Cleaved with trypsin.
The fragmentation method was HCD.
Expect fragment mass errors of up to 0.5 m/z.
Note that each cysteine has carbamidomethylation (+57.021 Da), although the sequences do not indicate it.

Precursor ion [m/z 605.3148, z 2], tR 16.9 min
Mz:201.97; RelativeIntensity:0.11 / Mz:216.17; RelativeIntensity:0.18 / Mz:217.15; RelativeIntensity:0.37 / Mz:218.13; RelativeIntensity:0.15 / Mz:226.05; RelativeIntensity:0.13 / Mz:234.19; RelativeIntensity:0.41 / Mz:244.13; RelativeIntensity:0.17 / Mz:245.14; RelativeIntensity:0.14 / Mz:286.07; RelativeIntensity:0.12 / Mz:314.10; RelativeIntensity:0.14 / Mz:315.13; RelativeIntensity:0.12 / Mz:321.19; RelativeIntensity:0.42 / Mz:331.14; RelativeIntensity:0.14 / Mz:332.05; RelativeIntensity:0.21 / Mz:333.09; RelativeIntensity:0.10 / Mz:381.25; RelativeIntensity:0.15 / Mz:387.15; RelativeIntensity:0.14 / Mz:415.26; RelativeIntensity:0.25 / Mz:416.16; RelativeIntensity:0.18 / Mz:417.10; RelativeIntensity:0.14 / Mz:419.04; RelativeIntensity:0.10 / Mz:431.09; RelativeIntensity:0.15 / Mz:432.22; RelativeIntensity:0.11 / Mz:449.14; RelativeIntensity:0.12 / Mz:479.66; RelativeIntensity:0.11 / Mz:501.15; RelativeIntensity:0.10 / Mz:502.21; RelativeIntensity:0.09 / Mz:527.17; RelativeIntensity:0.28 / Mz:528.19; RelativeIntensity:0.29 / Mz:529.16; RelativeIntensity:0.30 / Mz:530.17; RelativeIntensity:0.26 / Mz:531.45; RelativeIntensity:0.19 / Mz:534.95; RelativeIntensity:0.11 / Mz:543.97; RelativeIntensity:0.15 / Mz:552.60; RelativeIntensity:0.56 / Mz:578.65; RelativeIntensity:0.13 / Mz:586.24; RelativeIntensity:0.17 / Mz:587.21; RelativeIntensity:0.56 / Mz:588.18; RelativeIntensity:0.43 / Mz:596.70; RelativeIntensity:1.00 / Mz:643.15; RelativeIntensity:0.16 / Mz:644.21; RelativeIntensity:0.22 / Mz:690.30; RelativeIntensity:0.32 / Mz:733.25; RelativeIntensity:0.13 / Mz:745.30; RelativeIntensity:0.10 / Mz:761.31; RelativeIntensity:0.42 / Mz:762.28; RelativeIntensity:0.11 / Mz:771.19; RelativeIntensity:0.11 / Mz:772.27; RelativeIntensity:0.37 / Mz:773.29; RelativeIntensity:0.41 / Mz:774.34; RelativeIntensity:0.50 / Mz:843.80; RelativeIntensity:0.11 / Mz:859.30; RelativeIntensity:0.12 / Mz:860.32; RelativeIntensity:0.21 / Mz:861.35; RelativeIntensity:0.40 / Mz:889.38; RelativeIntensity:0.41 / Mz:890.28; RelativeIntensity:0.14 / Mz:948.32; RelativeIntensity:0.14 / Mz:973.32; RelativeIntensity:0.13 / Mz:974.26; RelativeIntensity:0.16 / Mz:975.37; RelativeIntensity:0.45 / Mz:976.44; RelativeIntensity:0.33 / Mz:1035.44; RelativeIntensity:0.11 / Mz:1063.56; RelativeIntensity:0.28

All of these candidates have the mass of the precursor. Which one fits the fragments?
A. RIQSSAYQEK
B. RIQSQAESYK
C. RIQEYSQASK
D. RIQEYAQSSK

Best fit: D

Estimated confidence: 99%
Peaks accounted for: 234.19 = y2, 321.19 = y3, 449.14 = y4, 527.17 = b4, 690.30 = b5, 761.31 = b6, 889.38 = b7, 1063.56 = b9, 381.25 = b3-NH3 or b6^2, 1035.44 = y9-H2O or a9, 596.70 = p-H2O^2, 762.28 = b6 13C, 890.28 = b7 13C